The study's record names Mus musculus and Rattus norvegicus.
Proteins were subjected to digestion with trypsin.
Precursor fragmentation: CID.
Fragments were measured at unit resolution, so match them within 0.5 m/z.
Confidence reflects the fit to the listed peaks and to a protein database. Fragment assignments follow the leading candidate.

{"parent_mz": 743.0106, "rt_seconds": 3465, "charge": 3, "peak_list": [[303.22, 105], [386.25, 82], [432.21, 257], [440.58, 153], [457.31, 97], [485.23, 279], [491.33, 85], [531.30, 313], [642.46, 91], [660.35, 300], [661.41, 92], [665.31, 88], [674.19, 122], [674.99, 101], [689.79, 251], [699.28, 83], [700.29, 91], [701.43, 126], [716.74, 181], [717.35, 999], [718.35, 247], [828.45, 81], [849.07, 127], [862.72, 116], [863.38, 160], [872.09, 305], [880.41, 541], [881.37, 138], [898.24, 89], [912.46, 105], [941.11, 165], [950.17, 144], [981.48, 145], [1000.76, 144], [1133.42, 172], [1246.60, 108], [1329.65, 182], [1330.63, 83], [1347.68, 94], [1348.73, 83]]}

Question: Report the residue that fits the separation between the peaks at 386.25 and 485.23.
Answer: It works out to 98.98, which fits valine (V) (residue mass 99.07).

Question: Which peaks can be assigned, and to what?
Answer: 303.22 y2 | 432.21 y3 | 531.30 y4 | 660.35 y5 | 717.35 y6 | 880.41 y7 | 981.48 y8 | 491.33 y8^2 | 828.45 y14^2 | 872.09 y15^2 | 950.17 y17^2 | 386.25 b4 | 485.23 b5 | 701.43 b7 | 1133.42 b11 | 1246.60 b12 | 1347.68 b13 | 674.19 b13^2 | 849.07 b16^2 | 699.28 y6-18 | 700.29 y6-17 | 912.46 y16-18^2 | 941.11 y17-18^2 | 1329.65 b13-18 | 665.31 b13-18^2 | 457.31 a5 | 661.41 y5 iso1 | 718.35 y6 iso1 | 881.37 y7 iso1 | 1330.63 b13-18 iso1 | 1348.73 b13 iso1

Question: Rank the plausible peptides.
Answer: AAWGVSETESDLTYGEVEQR
Estimated confidence: near certain
Close rivals: n/a

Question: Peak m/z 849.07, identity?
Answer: Peak m/z 849.07 -> b16^2: the first 16 residues (AAWGVSETESDLTYGE), charge 2+.

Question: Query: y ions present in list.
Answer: y2, y3, y4, y5, y6, y7, y8, y14, y15 and y17.

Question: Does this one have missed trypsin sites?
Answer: There are none.